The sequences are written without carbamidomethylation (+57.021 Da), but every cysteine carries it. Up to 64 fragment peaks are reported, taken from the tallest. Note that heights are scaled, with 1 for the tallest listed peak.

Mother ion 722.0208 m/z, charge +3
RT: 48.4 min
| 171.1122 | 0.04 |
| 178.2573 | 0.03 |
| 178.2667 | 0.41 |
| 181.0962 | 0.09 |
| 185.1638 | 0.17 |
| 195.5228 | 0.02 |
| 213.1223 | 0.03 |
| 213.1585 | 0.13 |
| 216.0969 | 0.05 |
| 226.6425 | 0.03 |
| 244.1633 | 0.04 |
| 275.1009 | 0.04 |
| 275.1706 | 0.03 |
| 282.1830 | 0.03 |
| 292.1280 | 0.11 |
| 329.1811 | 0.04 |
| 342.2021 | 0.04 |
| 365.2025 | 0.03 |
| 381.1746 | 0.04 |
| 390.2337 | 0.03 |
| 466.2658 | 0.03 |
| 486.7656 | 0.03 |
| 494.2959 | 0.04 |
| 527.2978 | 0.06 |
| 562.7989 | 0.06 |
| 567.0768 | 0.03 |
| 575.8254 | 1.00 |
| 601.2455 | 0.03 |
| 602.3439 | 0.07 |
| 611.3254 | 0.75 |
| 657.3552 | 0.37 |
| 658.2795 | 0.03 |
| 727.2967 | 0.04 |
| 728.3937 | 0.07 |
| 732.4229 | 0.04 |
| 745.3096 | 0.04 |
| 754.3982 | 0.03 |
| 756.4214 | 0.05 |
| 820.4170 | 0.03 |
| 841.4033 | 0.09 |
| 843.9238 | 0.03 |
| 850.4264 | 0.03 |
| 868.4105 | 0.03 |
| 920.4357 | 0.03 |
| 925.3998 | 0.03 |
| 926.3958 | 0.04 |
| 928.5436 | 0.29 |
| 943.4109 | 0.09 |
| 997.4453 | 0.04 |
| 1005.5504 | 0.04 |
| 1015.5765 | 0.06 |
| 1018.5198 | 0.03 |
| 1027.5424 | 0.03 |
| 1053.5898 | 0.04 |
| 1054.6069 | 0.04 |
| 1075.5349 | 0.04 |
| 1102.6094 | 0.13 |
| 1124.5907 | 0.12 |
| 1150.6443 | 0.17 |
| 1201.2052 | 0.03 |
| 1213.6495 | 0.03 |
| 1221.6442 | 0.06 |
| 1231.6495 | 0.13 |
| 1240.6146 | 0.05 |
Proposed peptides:
* SQGGGDGVSPTPPEGLAPGVEAGK: 90%
Molecular formula: C91H146N26O35
Theoretical neutral mass: 2163.0444 Da
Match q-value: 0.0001
Measured neutral mass: 2163.041 Da
Fragment annotation:
| 171.1122 | 0.04 | = ?
| 178.2573 | 0.03 | = ?
| 178.2667 | 0.41 | = ?
| 181.0962 | 0.09 | = ?
| 185.1638 | 0.17 | = ?
| 195.5228 | 0.02 | = ?
| 213.1223 | 0.03 | = ?
| 213.1585 | 0.13 | = ?
| 216.0969 | 0.05 | = b_2
| 226.6425 | 0.03 | = ?
| 244.1633 | 0.04 | = ?
| 275.1009 | 0.04 | = ?
| 275.1706 | 0.03 | = y_3
| 282.1830 | 0.03 | = LAP internal
| 292.1280 | 0.11 | = ?
| 329.1811 | 0.04 | = y_7^2+
| 342.2021 | 0.04 | = ?
| 365.2025 | 0.03 | = ?
| 381.1746 | 0.04 | = PPEG internal
| 390.2337 | 0.03 | = ?
| 466.2658 | 0.03 | = ?
| 486.7656 | 0.03 | = ?
| 494.2959 | 0.04 | = ?
| 527.2978 | 0.06 | = ?
| 562.7989 | 0.06 | = y_12^2+
| 567.0768 | 0.03 | = ?
| 575.8254 | 1.00 | = ?
| 601.2455 | 0.03 | = ?
| 602.3439 | 0.07 | = ?
| 611.3254 | 0.75 | = y_13^2+
| 657.3552 | 0.37 | = y_7
| 658.2795 | 0.03 | = b_8
| 727.2967 | 0.04 | = b_9-H2O
| 728.3937 | 0.07 | = y_8
| 732.4229 | 0.04 | = ?
| 745.3096 | 0.04 | = b_9
| 754.3982 | 0.03 | = ?
| 756.4214 | 0.05 | = ?
| 820.4170 | 0.03 | = ?
| 841.4033 | 0.09 | = ?
| 843.9238 | 0.03 | = ?
| 850.4264 | 0.03 | = ?
| 868.4105 | 0.03 | = ?
| 920.4357 | 0.03 | = ?
| 925.3998 | 0.03 | = b_11-H2O
| 926.3958 | 0.04 | = ?
| 928.5436 | 0.29 | = ?
| 943.4109 | 0.09 | = b_11
| 997.4453 | 0.04 | = ?
| 1005.5504 | 0.04 | = ?
| 1015.5765 | 0.06 | = ?
| 1018.5198 | 0.03 | = ?
| 1027.5424 | 0.03 | = y_11
| 1053.5898 | 0.04 | = ?
| 1054.6069 | 0.04 | = ?
| 1075.5349 | 0.04 | = ?
| 1102.6094 | 0.13 | = ?
| 1124.5907 | 0.12 | = y_12
| 1150.6443 | 0.17 | = ?
| 1201.2052 | 0.03 | = ?
| 1213.6495 | 0.03 | = ?
| 1221.6442 | 0.06 | = y_13
| 1231.6495 | 0.13 | = ?
| 1240.6146 | 0.05 | = ?

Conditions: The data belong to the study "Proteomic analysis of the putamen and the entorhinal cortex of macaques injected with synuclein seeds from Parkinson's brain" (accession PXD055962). The sample: organism: Papio (baboon). The protease here was trypsin. Fragment spectra were generated by HCD and measured on Orbitrap Fusion Lumos.